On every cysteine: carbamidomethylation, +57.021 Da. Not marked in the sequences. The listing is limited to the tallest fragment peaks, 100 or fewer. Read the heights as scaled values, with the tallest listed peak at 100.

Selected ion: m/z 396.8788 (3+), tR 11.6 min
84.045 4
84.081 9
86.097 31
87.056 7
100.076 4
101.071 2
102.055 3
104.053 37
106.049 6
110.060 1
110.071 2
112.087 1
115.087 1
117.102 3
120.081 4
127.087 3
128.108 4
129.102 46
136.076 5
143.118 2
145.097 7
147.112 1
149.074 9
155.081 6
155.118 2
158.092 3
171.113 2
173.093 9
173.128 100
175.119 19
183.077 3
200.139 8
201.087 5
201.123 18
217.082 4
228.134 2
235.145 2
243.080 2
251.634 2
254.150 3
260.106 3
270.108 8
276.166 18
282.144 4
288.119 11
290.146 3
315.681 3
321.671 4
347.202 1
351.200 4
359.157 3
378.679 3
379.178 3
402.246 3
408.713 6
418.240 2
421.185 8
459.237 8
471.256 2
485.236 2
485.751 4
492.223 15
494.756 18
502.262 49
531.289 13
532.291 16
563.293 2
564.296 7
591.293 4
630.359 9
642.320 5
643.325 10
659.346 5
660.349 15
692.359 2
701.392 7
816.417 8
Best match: SLATDAKPETR
Confidence in the match: 0.99
Modifications: none | Elemental formula: C49H85N15O19 | Calculated mass: 1187.6146 Da | Precursor error: -0.0 ppm | Cleavages seen: 8 of 10 | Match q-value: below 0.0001 | From protein: WD domain G-beta repeat/PBS lyase HEAT-like repeat protein (MXAN_0142, Q1DFZ8) | Organism: Myxococcus xanthus
Assigned peaks: 84.045 is E-H2O immonium, 84.081 is K-NH3 immonium, 86.097 is L/I immonium, 102.055 is E immonium, 112.087 is R-NH3 immonium, 145.097 is int AT-CO, 155.081 is int AT-H2O, 158.092 is y1-NH3, 173.093 is int AT, 173.128 is a2, 175.119 is y1, 200.139 is int AK, 201.123 is b2, 217.082 is int TD, 251.634 is y4++, 254.150 is b3-H2O, 270.108 is int ATD-H2O, 276.166 is y2, 288.119 is int ATD, 315.681 is y5++, 351.200 is y6++, 359.157 is int ATDA, 408.713 is y7++, 459.237 is y8++, 485.236 is y4-NH3, 485.751 is y9-H2O++, 494.756 is y9++, 502.262 is y4, 630.359 is y5, 701.392 is y6, 816.417 is y7

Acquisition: The biological material was derived from Myxococcus xanthus DK 1622. The proteins underwent trypsin digestion. Data were collected on Q Exactive.